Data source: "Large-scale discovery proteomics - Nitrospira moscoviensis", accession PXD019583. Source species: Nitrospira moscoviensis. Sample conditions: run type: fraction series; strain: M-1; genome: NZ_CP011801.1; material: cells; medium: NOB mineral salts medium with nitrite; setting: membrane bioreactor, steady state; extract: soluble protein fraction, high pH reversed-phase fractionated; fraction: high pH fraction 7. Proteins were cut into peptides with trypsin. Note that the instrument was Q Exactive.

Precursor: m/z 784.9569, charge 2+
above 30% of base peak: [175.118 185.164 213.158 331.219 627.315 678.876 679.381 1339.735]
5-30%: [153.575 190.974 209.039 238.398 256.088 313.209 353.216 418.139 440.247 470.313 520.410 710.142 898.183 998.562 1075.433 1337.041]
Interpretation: LVSASIGLAIPTDRR 90%
PTMs: none
Chemical formula: C68H121N21O21
Intensity explained: 65%
Bonds covered: 4 of 14
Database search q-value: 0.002
Taxon: Nitrospira moscoviensis
Measured neutral mass: 1567.899 Da
Order taken from the database: L1-V2, S3-I6, G7-D13
Assignments: 175.12 -> y_1 +R, 331.22 -> y_2 +R, 998.56 -> y_9, 678.88 -> y_13^2, 213.16 -> b_2 +LV, 313.21 -> y_2-18, 627.32 -> y_5-17, 1339.74 -> y_13-17, 353.22 -> b_4-18, 440.25 -> b_5-18, 185.16 -> a_2, 679.38 -> y_13^2 13C